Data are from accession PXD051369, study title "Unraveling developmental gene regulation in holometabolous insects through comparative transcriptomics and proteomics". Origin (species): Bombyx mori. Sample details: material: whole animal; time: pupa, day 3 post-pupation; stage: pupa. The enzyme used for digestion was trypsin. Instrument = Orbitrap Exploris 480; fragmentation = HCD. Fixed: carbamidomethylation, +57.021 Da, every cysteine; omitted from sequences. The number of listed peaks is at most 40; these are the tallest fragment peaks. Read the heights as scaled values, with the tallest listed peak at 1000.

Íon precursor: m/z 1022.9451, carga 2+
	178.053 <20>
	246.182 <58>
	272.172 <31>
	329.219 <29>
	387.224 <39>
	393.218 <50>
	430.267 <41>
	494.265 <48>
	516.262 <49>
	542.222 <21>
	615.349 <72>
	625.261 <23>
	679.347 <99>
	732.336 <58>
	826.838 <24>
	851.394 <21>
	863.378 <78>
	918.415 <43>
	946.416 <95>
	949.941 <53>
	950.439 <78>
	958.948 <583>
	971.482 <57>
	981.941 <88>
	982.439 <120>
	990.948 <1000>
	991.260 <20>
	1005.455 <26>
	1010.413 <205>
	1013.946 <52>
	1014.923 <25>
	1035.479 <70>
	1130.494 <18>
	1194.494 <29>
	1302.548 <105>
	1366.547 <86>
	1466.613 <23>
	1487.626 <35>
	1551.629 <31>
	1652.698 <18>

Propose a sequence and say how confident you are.
#1 RVMESEMM(+15.99)PSGDGQTM(+15.99)VK (0.95)

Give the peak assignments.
[(246.182, "y_2"), (393.218, "y_3"), (494.265, "y_4"), (679.347, "y_6"), (851.394, "y_8"), (1035.479, "y_10"), (516.262, "b_4"), (732.336, "b_6"), (863.378, "b_7"), (1010.413, "b_8"), (1194.494, "b_10"), (1366.547, "b_12"), (1551.629, "b_14"), (826.838, "b_15 2+"), (329.219, "y_3-CH4SO"), (430.267, "y_4-CH4SO"), (615.349, "y_6-CH4SO"), (971.482, "y_10-CH4SO"), (946.416, "b_8-CH4SO"), (1130.494, "b_10-CH4SO"), (1302.548, "b_12-CH4SO"), (1487.626, "b_14-CH4SO"), (990.948, "parent-CH4SO 2+"), (1013.946, "parent-H2O 2+"), (542.222, "internal-PSGDGQ")]